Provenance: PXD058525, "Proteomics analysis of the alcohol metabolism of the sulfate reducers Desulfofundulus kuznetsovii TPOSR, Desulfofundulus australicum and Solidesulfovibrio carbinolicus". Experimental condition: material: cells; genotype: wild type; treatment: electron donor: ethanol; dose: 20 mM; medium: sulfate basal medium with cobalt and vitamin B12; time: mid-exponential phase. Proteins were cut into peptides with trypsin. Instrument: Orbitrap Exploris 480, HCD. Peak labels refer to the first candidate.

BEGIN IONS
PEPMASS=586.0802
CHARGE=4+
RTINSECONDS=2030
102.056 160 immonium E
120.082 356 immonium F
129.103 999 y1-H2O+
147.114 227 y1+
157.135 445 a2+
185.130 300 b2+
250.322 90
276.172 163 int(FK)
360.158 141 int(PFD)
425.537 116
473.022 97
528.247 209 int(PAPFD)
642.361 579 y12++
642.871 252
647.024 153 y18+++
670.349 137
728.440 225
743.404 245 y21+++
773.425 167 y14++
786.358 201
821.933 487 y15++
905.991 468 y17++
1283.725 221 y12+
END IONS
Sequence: LAAFKPAPFDPEAEKDVLAAIK
ID confidence: highly likely
Elemental formula: C110H173N25O31 | Error: +8.0 ppm | Matched intensity: 83% | Cleavages seen: 8 of 21 | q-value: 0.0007 | Measured neutral mass: 2340.292 Da | Order not fixed by the main ion series: A3-F4, P6-A7, F9-D10, P11-I21